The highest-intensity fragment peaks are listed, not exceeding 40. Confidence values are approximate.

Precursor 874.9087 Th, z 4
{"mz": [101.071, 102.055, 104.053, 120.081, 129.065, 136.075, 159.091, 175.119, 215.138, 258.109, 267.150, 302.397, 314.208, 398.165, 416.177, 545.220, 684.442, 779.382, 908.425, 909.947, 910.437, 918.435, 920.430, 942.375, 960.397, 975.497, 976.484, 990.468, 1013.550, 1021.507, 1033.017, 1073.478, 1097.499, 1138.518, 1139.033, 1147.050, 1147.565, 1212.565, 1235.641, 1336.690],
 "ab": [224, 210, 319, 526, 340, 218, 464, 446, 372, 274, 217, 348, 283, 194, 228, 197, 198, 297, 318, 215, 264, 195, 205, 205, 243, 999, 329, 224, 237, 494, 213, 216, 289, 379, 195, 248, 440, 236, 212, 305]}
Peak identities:
101.071  a2
102.055  immonium E
104.053  immonium M
120.081  immonium F
129.065  b2
159.091  immonium W
258.109  b3
398.165  b5-H2O
416.177  b5
545.220  b6
942.375  b11-H2O
960.397  b11
975.497  y16 2+
1033.017  y17 2+
1073.478  b12
1138.518  y19-NH3 2+
1139.033  y19-NH3 2+ M+1
1147.050  y19 2+
1147.565  y19 2+ M+1
1212.565  y20 2+
Proposed sequence: GAESAESADAAIMNNDPNFTETIDESKKEWLI (highly likely, 90%)
Formula: C149H230N38O57S
Calculated monoisotopic mass: 3495.5988 Da
Precursor mass error: +2.0 ppm
Matched intensity: 53%
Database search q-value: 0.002
Precursor neutral mass: 3495.606 Da
Residues whose order the peaks leave open: G1-A2, S4-A5, S7-A11, P17-I32
Probably co-isolated: TLVVTTILENPYVMR [z=2] - y1 175.119, b2 215.138, b3 314.208, y6 779.382, y7 908.425, y8 1021.507, y10 1235.641, y11 1336.690

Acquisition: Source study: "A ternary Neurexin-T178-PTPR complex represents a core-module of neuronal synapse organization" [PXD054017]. Organisms in this study: Mus musculus and Rattus norvegicus. Proteins were subjected to digestion with trypsin. The technique used to fragment the peptides was HCD.